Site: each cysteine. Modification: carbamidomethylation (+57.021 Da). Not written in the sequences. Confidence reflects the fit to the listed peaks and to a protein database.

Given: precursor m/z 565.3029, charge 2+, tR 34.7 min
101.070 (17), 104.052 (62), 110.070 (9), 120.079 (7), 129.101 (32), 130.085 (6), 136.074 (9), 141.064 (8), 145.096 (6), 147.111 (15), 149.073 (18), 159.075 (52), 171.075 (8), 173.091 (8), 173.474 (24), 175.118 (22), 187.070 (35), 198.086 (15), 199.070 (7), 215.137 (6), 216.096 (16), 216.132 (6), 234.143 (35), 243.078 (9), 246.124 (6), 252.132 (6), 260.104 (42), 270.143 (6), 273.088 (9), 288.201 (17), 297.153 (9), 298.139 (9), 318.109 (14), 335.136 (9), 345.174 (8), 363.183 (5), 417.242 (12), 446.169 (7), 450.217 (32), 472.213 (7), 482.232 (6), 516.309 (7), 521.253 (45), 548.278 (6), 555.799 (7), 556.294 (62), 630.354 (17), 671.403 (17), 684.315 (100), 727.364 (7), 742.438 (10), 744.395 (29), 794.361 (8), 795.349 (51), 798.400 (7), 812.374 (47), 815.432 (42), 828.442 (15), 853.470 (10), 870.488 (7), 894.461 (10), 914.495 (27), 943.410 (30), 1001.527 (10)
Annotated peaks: 556.294 = precursor-H2O++, 815.432 = y7, 744.395 = y6, 914.495 = y8, 175.118 = y1, 101.070 = a1, 288.201 = y2, 630.354 = y5, 216.096 = b2, 198.086 = b2-H2O, 417.242 = y3, 1001.527 = y9, 297.153 = b3-H2O, 298.139 = b3-NH3, 199.070 = b2-NH3, 516.309 = y4, 727.364 = y6-NH3, 798.400 = y7-NH3, 482.232 = b5-H2O
Candidate peptides:
1. QSVANNVEIR [0.99]
Calculated monoisotopic mass: 1128.5887 Da
Mass error: +2.2 ppm
Share of listed intensity explained: 28%
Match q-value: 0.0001
Neutral mass: 1128.591 Da
Residues the ladder does not order: none
Probably mixed in: DAMQYASESK (2+, m/z 565.25): 147.111 = y1, 187.070 = b2, 234.143 = y2, 318.109 = b3, 363.183 = y3, 446.169 = b4, 450.217 = y4, 521.253 = y5, 684.315 = y6, 812.374 = y7, 943.410 = y8

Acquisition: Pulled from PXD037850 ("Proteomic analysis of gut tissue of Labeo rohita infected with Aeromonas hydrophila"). organism=Labeo rohita. Conditions of this sample: material: intestine tissue; treatment: vehicle (PBS injection); time: 48 hours post infection. Digestion protease: trypsin. The instrument in this experiment was Orbitrap Fusion; ions were fragmented by HCD.